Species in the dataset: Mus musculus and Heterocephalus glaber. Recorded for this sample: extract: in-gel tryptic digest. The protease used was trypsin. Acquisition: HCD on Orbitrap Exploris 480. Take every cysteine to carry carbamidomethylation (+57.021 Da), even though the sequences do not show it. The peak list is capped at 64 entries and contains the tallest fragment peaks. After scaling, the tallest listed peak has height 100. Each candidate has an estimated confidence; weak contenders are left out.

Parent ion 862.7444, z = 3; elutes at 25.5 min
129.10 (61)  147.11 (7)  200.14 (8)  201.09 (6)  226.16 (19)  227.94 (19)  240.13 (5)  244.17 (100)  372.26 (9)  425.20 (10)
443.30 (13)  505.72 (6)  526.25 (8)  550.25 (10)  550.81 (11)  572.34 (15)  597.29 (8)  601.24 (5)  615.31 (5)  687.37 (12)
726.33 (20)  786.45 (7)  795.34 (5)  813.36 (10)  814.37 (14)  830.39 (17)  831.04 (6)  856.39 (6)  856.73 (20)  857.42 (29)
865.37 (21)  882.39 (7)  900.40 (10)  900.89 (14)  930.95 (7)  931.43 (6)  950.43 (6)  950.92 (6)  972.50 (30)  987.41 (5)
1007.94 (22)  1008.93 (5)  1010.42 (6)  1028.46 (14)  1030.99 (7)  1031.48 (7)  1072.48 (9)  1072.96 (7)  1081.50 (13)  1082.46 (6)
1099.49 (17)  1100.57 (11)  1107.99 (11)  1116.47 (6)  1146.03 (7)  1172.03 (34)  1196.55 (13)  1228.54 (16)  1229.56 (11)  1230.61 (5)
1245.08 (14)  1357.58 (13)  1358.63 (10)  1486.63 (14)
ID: PPTETAESSQAEEEKDAVDEAKPK (confidence 99%)
PTMs: none; Precursor error: +5.1 ppm; Taxon: Mus musculus; Precursor neutral mass: 2585.211 Da; Termini: one end was not made by the enzyme
Assignments:
147.11,y1
244.17,y2
372.26,y3
443.30,y4
572.34,y5
687.37,y6
786.45,y7
972.50,y9
550.81,y10^2+
930.95,y17^2+
1030.99,y19^2+
1081.50,y20^2+
1146.03,y21^2+
1196.55,y22^2+
1245.08,y23^2+
830.39,y23^3+
425.20,b4
526.25,b5
597.29,b6
726.33,b7
813.36,b8
900.40,b9
1028.46,b10
1099.49,b11
1228.54,b12
1357.58,b13
1486.63,b14
865.37,b16^2+
900.89,b17^2+
950.43,b18^2+
1007.94,b19^2+
1107.99,b21^2+
1172.03,b22^2+
129.10,y1-H2O
226.16,y2-H2O
882.39,b9-H2O
1082.46,b11-NH3
856.73,prec-H2O^3+
200.14,internal AK
201.09,internal AE